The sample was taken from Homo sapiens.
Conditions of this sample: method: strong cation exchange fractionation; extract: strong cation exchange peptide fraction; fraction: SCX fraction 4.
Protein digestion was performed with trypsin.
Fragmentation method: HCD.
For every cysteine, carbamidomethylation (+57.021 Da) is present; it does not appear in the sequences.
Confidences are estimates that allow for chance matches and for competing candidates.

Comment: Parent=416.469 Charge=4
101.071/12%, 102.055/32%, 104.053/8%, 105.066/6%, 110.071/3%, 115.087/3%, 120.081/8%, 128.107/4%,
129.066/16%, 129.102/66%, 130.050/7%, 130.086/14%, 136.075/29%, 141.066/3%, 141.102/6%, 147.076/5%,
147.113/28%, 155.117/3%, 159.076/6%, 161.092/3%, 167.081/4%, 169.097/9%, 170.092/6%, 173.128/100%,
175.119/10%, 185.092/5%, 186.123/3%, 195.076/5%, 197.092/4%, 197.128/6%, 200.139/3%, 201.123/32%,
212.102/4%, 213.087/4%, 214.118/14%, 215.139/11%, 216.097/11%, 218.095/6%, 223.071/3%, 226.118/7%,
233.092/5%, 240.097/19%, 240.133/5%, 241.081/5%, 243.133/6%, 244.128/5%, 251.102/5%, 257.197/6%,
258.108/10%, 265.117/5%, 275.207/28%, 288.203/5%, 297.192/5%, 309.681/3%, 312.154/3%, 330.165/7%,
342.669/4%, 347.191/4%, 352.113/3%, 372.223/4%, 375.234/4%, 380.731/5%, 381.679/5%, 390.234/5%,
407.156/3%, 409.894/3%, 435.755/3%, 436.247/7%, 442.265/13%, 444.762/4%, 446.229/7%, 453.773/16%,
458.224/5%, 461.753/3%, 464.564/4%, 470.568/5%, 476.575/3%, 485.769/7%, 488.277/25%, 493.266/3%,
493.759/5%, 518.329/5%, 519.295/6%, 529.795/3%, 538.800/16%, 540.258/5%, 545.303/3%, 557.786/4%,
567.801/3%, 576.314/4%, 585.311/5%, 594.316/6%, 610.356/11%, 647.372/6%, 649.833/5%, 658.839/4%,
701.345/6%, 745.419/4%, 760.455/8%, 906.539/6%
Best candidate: SLEQETSQLEKDKK (almost certain, 99%)
Mods: none; Elemental formula: C69H119N19O28; Bond coverage: 12 of 13; Protein: Girdin (CCDC88A, Q3V6T2); Position in protein: 819-832; Organism: Homo sapiens; Neutral mass: 1661.847 Da
Annotated peaks: 101.071 [Q immonium] | 102.055 [E immonium] | 129.102 [y1-H2O] | 130.086 [y1-NH3] | 147.113 [y1] | 173.128 [a2] | 201.123 [b2] | 257.197 [y2-H2O] | 275.207 [y2] | 312.154 [b3-H2O] | 330.165 [b3] | 372.223 [y3-H2O] | 380.731 [y6^2] | 390.234 [y3] | 435.755 [y7-H2O^2] | 436.247 [y7-NH3^2] | 444.762 [y7^2] | 458.224 [b4] | 488.277 [y8^2] | 518.329 [y4] | 529.795 [y9-H2O^2] | 538.800 [y9^2] | 594.316 [y10-H2O^2] | 647.372 [y5] | 658.839 [y11-NH3^2] | 760.455 [y6]